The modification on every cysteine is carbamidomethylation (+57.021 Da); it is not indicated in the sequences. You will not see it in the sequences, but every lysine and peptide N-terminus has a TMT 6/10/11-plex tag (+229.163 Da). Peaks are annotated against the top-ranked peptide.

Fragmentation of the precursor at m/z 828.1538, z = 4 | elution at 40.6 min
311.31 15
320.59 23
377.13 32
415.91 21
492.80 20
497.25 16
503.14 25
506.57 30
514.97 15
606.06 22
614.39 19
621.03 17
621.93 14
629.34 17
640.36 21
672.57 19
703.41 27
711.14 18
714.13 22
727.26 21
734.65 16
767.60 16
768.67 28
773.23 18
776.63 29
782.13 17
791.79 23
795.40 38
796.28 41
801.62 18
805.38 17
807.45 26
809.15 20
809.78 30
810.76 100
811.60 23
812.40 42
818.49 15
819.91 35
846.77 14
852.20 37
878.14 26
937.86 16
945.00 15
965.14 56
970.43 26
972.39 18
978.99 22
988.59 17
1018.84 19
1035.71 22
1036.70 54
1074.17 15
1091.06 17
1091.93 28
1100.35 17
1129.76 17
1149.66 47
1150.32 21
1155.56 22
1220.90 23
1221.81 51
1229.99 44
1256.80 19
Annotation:
* 320.59 = b4(2+)
* 377.13 = b5(2+)
* 497.25 = y4-NH3
* 503.14 = b3
* 506.57 = b7(2+)
* 640.36 = b4
* 878.14 = b14(2+)
* 978.99 = y17(2+)
* 1035.71 = y9
* 1074.17 = b17(2+)
* 1100.35 = y19(2+)
* 1149.66 = y20(2+)
* 1229.99 = b20(2+) or y21(2+)
Call: ADSHLVCVQNDDGNYQTQAISIHNQPR
Posterior probability: 0.99
Elemental formula: C135[13C]4H218N43[15N]O48S
Mass error: +2.0 ppm
Explained intensity: 21%
Bonds covered: 9 of 26
Taxon: Homo sapiens
Residues the ladder does not order: A1-S3, V6-C7, Q9-N10, D11-N14, Y15-T17, A19-R27

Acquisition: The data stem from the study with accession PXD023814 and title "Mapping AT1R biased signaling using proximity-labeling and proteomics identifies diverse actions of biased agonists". The sample was prepared from Homo sapiens. The sample: material: cells (streptavidin-enriched proximity-labeled proteins); genotype: doxycycline-inducible AT1R-APEX overexpression; extract: biotin-streptavidin enrichment; method: TMT multiplexed labeling, Orbitrap. Enzyme: trypsin. Note that fragmentation was by CID. Fragments were measured at unit resolution, so match them within 0.5 m/z.